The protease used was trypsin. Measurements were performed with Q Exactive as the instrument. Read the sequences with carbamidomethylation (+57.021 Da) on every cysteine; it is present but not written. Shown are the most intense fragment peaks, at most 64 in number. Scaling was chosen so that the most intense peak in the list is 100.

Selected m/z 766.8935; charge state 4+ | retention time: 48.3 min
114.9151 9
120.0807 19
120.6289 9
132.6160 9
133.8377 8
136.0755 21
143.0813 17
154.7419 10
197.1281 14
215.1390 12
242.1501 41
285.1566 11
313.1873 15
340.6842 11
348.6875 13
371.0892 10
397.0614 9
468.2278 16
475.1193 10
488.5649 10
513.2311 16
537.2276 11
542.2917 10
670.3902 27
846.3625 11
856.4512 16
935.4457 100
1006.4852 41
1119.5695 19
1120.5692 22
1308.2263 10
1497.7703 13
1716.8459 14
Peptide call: AAVAASGLNTLLEGDGQYTLLAPTNEAFEK (60%)
Annotated peaks:
ion	m/z
y8	935.4457
b3	242.1501
y9	1006.4852
y10 M+1	1120.5692
immonium Y	136.0755
y10	1119.5695
immonium F	120.0807
b2	143.0813
y8^2	468.2278
b10	856.4512
internal-PTNEA	513.2311
b4	313.1873
internal-TL-18	197.1281
internal-TL	215.1390
internal-GLN	285.1566